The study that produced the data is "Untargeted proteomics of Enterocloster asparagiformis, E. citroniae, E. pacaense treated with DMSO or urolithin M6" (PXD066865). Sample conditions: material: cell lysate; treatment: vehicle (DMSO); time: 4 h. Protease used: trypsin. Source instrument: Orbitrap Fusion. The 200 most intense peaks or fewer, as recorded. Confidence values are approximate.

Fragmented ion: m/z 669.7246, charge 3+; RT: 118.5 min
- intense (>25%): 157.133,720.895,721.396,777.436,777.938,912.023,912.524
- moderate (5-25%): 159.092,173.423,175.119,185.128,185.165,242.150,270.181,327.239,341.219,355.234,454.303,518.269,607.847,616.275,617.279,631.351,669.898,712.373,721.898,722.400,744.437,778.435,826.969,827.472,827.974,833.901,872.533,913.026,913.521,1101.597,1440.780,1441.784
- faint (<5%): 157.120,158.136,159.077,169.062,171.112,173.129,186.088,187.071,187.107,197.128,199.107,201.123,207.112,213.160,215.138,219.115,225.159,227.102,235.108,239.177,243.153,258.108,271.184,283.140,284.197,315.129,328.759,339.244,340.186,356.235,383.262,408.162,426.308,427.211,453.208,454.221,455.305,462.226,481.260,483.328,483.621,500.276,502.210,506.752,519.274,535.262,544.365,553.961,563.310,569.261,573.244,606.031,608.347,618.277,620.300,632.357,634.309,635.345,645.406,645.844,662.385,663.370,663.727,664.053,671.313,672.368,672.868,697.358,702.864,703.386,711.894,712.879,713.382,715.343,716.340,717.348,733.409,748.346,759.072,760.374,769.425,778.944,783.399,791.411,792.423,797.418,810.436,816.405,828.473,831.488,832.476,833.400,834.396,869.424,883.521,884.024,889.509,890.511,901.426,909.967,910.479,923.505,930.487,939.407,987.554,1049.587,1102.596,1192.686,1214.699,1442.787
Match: AIGLVIPELNGK[Carboxymethyl]LIGSAQR
Confidence: 0.55
Neutral mass: 2006.152 Da
Peak identities: y13++ = 720.895 | y13++ iso1 = 721.396 | y14++ = 777.436 | y17++ = 912.023 | y14++ iso1 = 777.938 | y17++ iso1 = 912.524 | a2 = 157.133 | y13 = 1440.780 | b3 = 242.150 | y15++ = 826.969 | y13++ iso2 = 721.898 | y15++ iso1 = 827.472 | internal GLV = 270.181 | y13 iso1 = 1441.784 | y17++ iso2 = 913.026 | y5 = 518.269 | b2 = 185.128 | b5 = 454.303 | a4 = 327.239 | y14++ iso2 = 778.435 | y6 = 631.351 | y7 = 744.437 | b4 = 355.234 | y10 = 1101.597 | y17++ iso3 = 913.521 | y11++ = 607.847 | y15++ iso2 = 827.974 | y13++ iso3 = 722.400 | y1 = 175.119 | internal LV-CO = 185.165 | y13 iso2 = 1442.787 | a5 = 426.308 | y10 iso1 = 1102.596 | y12++ = 672.368 | internal IGLV = 383.262 | y15++ iso3 = 828.473 | internal IG = 171.112 | y16++ = 883.521 | y9 = 987.554 | internal PE = 227.102 | internal LV = 213.160 | y6 iso1 = 632.357 | y17+++ = 608.347 | precursor-H2O+++ = 663.727 | internal IPE = 340.186 | internal SA = 159.077 | internal GLV iso1 = 271.184 | y16++ iso1 = 884.024 | internal IGL = 284.197 | y5 iso1 = 519.274 | y13-H2O++ = 711.894 | b5 iso1 = 455.305 | y12++ iso1 = 672.868 | precursor-NH3+++ = 664.053 | a2 iso1 = 158.136 | internal PE-CO = 199.107 | b4 iso1 = 356.235 | b3 iso1 = 243.153